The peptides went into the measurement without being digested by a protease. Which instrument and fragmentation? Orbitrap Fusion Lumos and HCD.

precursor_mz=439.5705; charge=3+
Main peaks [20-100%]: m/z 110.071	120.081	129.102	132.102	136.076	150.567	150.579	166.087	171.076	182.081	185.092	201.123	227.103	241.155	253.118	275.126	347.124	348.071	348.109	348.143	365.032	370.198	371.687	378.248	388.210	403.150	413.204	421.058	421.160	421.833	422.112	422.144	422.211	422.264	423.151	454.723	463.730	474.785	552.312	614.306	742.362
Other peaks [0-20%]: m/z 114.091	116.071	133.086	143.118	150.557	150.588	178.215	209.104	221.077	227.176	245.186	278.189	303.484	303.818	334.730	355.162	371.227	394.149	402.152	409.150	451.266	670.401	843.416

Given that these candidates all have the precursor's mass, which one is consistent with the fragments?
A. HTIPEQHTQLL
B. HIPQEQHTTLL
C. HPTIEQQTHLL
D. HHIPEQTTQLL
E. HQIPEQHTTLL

D
Totals of matched b and y ions: 4 for A, 2 for B, 2 for C, 9 for D and 2 for E.

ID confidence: high, 99%
Explained peaks: H immonium = 110.071, y1-H2O = 114.091, y1 = 132.102, y2-H2O = 227.176, y2 = 245.186, b2 = 275.126, internal PEQ = 355.162, b3-H2O = 370.198, b6++ = 371.687, b3 = 388.210, b7-H2O++ = 413.204, b7++ = 422.211, b8-H2O++ = 463.730, b5 = 614.306, b6 = 742.362, b7 = 843.416